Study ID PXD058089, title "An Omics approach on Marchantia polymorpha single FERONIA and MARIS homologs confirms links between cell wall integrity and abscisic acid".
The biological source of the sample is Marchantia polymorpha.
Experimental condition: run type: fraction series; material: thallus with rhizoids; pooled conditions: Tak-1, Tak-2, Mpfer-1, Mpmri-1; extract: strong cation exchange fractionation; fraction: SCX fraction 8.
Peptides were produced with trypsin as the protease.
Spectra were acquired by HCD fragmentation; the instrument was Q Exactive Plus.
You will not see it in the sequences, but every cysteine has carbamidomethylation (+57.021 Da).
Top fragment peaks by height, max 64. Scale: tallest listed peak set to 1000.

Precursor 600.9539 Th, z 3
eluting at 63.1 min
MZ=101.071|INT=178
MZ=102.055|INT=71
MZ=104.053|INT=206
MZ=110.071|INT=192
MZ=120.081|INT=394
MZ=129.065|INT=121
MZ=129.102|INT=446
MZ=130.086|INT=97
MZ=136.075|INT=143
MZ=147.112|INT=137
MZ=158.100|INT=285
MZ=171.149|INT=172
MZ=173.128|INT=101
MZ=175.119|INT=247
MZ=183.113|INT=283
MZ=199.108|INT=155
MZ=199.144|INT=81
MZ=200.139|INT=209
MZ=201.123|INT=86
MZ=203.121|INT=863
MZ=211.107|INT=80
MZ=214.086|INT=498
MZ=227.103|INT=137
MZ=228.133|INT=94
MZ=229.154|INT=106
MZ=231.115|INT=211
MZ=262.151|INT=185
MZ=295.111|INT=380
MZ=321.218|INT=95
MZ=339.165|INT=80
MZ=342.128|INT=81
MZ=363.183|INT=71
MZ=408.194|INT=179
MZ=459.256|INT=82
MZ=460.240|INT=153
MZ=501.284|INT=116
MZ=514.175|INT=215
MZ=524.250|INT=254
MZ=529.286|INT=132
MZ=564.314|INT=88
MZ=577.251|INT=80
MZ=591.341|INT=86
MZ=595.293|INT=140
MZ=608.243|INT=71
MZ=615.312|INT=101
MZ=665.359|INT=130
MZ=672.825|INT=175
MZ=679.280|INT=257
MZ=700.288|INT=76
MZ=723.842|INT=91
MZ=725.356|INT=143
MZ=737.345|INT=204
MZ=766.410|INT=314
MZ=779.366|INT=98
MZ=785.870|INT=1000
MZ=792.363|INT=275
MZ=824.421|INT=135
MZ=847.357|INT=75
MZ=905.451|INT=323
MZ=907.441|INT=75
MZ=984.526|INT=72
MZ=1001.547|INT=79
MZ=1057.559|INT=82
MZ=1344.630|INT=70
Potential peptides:
  MVPEDGDYKTTFIER, probability 0.99
Modified residues: none | Backbone bonds with an ion: 9 of 14 | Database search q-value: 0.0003 | Residues whose order the peaks leave open: M1-V2, G6-D7, Y8-K9, F12-E14
Identified fragments: 175.119 is y1, 564.314 is y4, 665.359 is y5, 766.410 is y6, 1057.559 is y8, 529.286 is y8^2+, 615.312 is y10^2+, 1344.630 is y11, 672.825 is y11^2+, 737.345 is y12^2+, 785.870 is y13^2+, 524.250 is y13^3+, 231.115 is b2, 203.121 is a2, 342.128 is internal PED, 514.175 is internal PEDGD, 102.055 is immonium E, 104.053 is immonium M, 120.081 is immonium F, 136.075 is immonium Y